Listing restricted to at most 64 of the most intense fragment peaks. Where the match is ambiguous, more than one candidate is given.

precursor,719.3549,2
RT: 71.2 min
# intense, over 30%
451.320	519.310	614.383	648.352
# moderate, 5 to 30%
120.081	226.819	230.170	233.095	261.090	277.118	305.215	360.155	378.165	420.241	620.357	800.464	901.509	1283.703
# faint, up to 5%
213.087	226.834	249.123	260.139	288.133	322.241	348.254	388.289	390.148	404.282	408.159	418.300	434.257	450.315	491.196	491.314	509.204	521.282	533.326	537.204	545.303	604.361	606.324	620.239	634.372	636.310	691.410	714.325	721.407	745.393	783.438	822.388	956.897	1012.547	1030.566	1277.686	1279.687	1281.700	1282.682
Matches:
1. EMFETWYK(+304.21) (very high)
Modified residues: a TMTpro tag on K8
Monoisotopic mass: 1436.6971 Da
Backbone bonds with an ion: 6 of 7
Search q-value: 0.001
Observed mass: 1436.695 Da
Identified fragments: 451.320 is y1, 614.383 is y2, 800.464 is y3, 901.509 is y4, 261.090 is b2, 408.159 is b3, 537.204 is b4, 783.438 is y3-NH3, 1012.547 is y5-H2O, 390.148 is b3-H2O, 620.239 is b5-H2O, 233.095 is a2, 509.204 is a4, 360.155 is FET-H2O internal, 378.165 is FET internal, 120.081 is immonium F, 305.215 is whole tag

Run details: Protease: trypsin. Note that the instrument was Orbitrap Fusion Lumos.